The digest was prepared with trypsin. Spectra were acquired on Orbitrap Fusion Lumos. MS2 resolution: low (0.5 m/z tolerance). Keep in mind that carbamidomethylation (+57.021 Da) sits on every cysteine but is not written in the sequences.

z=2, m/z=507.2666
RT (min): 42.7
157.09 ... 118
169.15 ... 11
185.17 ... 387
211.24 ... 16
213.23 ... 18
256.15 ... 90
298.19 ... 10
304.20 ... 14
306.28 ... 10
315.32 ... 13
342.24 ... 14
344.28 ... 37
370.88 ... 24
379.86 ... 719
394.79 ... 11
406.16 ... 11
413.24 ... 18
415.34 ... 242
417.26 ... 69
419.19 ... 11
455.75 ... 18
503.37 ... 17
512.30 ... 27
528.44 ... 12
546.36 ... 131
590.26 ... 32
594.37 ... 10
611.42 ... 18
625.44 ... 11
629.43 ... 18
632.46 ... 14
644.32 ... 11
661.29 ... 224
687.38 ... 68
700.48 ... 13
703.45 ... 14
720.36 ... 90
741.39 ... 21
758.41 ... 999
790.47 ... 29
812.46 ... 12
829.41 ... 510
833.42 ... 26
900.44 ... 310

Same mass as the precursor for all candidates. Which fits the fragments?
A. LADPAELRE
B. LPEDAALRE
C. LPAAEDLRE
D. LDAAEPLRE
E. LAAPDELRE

Choice E, LAAPDELRE. Match counts for b and y ions: 7 for A, 4 for B, 5 for C, 4 for D and 11 for E.

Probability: 99%
Peak annotations: 758.41 y6 | 379.86 y6++ | 829.41 y7 | 185.17 b2 | 900.44 y8 | 415.34 y7++ | 661.29 y5 | 546.36 y4 | 157.09 a2 | 256.15 b3 | 417.26 y3 | 370.88 y6-H2O++ | 741.39 y6-NH3 | 304.20 y2